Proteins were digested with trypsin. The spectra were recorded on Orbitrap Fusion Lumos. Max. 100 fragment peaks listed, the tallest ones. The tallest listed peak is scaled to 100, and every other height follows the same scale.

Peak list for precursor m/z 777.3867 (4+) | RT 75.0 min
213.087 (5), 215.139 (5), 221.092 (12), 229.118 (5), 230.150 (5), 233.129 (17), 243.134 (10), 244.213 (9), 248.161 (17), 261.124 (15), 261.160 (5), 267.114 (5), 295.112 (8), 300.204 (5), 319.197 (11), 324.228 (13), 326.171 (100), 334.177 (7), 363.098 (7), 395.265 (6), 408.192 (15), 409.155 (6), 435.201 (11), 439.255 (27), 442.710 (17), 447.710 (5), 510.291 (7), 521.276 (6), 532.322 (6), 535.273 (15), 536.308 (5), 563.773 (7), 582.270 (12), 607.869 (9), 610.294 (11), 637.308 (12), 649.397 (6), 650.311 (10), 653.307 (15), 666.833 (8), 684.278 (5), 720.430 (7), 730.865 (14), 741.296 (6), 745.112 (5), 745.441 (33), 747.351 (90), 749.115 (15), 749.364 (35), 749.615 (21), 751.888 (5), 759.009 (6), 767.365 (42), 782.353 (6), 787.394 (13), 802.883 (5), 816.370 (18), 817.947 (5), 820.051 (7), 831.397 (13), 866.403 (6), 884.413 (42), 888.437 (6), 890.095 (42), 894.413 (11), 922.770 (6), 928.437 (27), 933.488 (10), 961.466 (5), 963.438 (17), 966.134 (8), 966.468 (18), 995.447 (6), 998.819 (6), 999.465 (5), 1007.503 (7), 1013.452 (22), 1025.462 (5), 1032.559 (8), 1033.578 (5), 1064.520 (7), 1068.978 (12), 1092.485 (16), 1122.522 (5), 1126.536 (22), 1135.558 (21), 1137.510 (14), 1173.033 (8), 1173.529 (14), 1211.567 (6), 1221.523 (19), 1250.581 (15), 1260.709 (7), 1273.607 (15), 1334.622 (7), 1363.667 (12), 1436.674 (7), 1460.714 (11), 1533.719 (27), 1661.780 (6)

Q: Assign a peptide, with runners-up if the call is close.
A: IPLDPIIAHSC(cam)DIGAPYFLEHPDSEATK
Match confidence: 99%
Close rivals: none

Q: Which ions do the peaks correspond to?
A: 213.087: internal DP; 215.139: internal LE-CO; 229.118: internal LD; 230.150: y2-H2O; 233.129: internal PY-CO; 243.134: internal LE; 248.161: y2; 261.124: internal PY; 261.160: internal FL; 319.197: y3; 324.228: b3; 326.171: internal PLD; 363.098: internal SC(cam)D; 395.265: internal PIIA; 408.192: internal PYF; 439.255: b4; 442.710: y8++; 521.276: internal PYFL; 532.322: internal PIIAH; 535.273: y5; 536.308: b5; 563.773: y10++; 637.308: y11++; 649.397: b6; 666.833: b12++; 747.351: y7; 749.115: y27++++; 749.364: y27++++ M+1; 749.615: y27++++ M+2; 751.888: b14++; 767.365: y13++; 782.353: y21+++; 802.883: y14++; 820.051: y22+++; 831.397: y15++; 866.403: y8-H2O; 884.413: y8; 890.095: y24+++; 928.437: y25+++; 966.134: y26+++; 966.468: y26+++ M+1; 995.447: y9-H2O; 1013.452: y9; 1025.462: y18++; 1068.978: y19++; 1126.536: y10; 1137.510: y20++; 1173.033: y21++; 1173.529: y21++ M+1; 1273.607: y11; 1436.674: y12; 1533.719: y13; 1661.780: y15